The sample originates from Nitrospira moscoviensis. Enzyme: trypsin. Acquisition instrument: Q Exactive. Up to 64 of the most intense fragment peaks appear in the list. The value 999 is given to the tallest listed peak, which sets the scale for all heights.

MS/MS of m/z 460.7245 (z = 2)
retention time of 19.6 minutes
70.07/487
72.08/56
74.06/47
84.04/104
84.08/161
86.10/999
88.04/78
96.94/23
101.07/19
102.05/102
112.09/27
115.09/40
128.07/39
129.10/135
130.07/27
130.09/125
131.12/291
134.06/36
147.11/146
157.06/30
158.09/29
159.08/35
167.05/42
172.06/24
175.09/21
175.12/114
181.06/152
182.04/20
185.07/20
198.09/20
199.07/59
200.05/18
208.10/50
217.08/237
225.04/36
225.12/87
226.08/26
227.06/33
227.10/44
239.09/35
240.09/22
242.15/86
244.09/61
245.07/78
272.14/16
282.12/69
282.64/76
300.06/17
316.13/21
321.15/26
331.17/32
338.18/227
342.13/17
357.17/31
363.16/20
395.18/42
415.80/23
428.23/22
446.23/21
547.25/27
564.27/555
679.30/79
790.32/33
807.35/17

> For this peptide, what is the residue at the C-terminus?
Arginine, written R.

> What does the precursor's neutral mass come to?
It is 919.434 Da, since (m/z − 1.00728) × 2 gives that value.

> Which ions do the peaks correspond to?
| m/z | ion |
|---|---|
| 175.12 | y1 |
| 338.18 | y2 |
| 564.27 | y4 |
| 282.64 | y4(2+) |
| 679.30 | y5 |
| 242.15 | b2 |
| 357.17 | b3 |
| 158.09 | y1-17 |
| 321.15 | y2-17 |
| 547.25 | y4-17 |
| 790.32 | y6-17 |
| 395.18 | y6-18(2+) |
| 225.12 | b2-17 |
| 227.10 | PE internal |
| 244.09 | QD internal |
| 342.13 | DPE internal |
| 70.07 | immonium P |
| 84.04 | immonium E-18 |
| 86.10 | immonium L/I |
| 88.04 | immonium D |
| 101.07 | immonium Q |
| 102.05 | immonium E |
| 112.09 | immonium R-17 |

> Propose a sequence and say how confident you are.
LQDPEYR
Conf.: 85%
Not ruled out: -

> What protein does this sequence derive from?
Cytochrome c domain-containing protein (NITMOv2_3783, A0A0K2GH44), residues 110 to 116.

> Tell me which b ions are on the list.
b2 and b3.

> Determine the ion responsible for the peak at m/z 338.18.
What appears at m/z 338.18 is y2, namely the last 2 residues (YR), charge 1+.

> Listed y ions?
y1, y2, y4 and y5.